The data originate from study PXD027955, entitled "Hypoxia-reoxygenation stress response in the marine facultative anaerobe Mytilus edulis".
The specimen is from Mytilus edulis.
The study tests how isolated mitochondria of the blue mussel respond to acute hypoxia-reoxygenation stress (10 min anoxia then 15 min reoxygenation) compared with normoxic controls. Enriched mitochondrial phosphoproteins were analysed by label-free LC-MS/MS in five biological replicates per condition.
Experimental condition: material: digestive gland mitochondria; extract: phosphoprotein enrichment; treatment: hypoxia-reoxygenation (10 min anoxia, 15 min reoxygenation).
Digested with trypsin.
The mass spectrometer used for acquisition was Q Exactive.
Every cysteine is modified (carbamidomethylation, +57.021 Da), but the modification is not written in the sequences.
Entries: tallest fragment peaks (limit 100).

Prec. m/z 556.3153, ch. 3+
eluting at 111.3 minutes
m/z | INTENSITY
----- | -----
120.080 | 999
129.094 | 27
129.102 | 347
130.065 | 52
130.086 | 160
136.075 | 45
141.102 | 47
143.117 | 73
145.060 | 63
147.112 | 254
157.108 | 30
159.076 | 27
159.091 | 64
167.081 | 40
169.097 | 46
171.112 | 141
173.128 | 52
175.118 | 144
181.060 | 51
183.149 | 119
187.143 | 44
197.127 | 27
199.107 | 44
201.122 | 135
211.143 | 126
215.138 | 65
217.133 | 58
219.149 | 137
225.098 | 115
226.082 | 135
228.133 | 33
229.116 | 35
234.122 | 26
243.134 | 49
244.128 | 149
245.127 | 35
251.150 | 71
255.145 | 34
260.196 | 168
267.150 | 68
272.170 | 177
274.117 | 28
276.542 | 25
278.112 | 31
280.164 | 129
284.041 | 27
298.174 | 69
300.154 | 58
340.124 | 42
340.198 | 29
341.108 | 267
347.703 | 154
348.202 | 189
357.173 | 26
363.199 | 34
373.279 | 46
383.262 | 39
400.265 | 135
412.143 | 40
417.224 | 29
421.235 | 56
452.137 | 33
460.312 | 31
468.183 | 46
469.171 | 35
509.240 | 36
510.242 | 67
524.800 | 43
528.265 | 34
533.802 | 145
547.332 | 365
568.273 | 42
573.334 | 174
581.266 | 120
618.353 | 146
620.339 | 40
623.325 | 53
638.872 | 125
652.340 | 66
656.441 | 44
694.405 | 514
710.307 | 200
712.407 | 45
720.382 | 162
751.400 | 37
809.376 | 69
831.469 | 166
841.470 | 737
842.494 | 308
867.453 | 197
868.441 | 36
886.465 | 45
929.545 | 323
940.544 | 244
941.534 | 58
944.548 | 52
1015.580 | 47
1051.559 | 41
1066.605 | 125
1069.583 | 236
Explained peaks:
147.112,y1 +K
260.196,y2 +I
373.279,y3 +I
187.143,y3 2+
460.312,y4 +S
656.441,y6 +VP
929.545,y8 +SW
1066.605,y9 +H
533.802,y9 2+
638.872,y11 2+ +PL
712.407,y12 2+ +F
145.060,b2 +SG
244.128,b3 +V
129.102,y1-H2O
130.086,y1-NH3
524.800,y9-H2O 2+
720.382,b7-H2O
280.164,internal PSI-H2O
298.174,internal PSI
348.202,internal PLH
510.242,internal HSWV
120.080,Imm-F
159.091,Imm-W
Interpretation: SGVFPLHSWVPSIIK
Confidence in the match: confident
PTMs: none
Formula: C81H123N19O19
Theoretical neutral mass: 1665.9243 Da
Error: -0.1 ppm
Cleavages seen: 10 of 14
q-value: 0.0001
Observed mass: 1665.924 Da